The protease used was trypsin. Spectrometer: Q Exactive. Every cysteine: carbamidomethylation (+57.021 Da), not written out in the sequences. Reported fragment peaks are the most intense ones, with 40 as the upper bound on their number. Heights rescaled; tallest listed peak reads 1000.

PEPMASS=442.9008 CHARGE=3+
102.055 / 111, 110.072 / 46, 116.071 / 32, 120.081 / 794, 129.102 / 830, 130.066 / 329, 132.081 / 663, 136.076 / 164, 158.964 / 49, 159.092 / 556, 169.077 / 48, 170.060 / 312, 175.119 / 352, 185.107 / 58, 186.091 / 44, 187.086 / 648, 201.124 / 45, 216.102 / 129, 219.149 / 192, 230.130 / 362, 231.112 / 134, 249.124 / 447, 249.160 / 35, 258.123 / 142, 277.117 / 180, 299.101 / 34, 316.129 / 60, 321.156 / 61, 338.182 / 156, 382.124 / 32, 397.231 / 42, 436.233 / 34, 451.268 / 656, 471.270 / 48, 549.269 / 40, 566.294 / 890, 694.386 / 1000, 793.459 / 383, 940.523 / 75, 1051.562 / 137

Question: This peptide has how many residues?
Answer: Number of residues: 10.

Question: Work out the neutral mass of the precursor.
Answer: M = (m/z − 1.00728) × 3 = 1325.681 Da.

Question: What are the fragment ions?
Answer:
102.055: imm E
120.081: imm F
136.076: imm Y
159.092: imm W
175.119: y1
230.130: a2
249.124: internal-EF-CO
258.123: b2
277.117: internal-EF
316.129: internal-WE
321.156: y2-NH3
338.182: y2
397.231: y6++
451.268: y3
549.269: y4-NH3
566.294: y4
694.386: y5
793.459: y6
940.523: y7
1051.562: y8-H2O

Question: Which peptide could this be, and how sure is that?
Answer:
- AWEFVKDLYR | 98%

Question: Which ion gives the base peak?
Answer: The m/z 694.386 peak is y5, meaning the last 5 residues (KDLYR), charge 1+.

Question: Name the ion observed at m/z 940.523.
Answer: The signal at m/z 940.523 is annotated y7: the last 7 residues (FVKDLYR), charge 1+.

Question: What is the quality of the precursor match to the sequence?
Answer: Taking 442.8996 as the calculated m/z, the error equals +2.8 ppm.

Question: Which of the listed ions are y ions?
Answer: y1, y2, y3, y4, y5, y6 and y7.